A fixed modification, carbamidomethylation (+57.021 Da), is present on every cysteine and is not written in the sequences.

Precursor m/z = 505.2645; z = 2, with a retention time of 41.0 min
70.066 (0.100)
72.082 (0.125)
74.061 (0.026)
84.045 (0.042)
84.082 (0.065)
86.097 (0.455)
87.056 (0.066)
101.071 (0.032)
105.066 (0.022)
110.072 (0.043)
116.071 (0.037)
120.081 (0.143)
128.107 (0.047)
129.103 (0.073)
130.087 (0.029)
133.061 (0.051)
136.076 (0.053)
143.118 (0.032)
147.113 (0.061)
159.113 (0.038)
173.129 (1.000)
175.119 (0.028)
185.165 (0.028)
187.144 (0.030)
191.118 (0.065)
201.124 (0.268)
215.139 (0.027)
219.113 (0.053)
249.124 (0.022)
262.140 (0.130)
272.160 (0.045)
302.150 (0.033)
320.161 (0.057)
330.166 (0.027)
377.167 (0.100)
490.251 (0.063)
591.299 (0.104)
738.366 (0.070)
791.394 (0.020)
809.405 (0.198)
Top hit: SIAFTLDDK
Conf.: 0.99
PTMs: none | Elemental formula: C45H72N10O16 | Theoretical neutral mass: 1008.5128 Da | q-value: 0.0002 | Precursor neutral mass: 1008.514 Da | Order not fixed by the main ion series: S1-I2
Annotated peaks: {"74.061": "immonium T", "84.082": "immonium K-NH3", "86.097": "immonium L/I", "120.081": "immonium F", "129.103": "y1-H2O", "130.087": "y1-NH3", "147.113": "y1", "173.129": "a2", "187.144": "int(TL-CO)", "191.118": "int(AF-CO)", "201.124": "b2", "215.139": "int(TL)", "219.113": "int(AF)", "249.124": "int(FT)", "262.140": "y2", "272.160": "b3", "302.150": "int(AFT-H2O)", "320.161": "int(AFT)", "330.166": "int(TLD)", "377.167": "y3", "490.251": "y4", "591.299": "y5", "738.366": "y6", "791.394": "y7-H2O", "809.405": "y7"}

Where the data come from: The runs appear to be proteomic (1 µg total) injections of what may be sand samples, possibly extracted with acetic acid. They fall into two groups (e1 and e2) with three runs each. Proteolytic enzyme: trypsin. Fragmentation | HCD.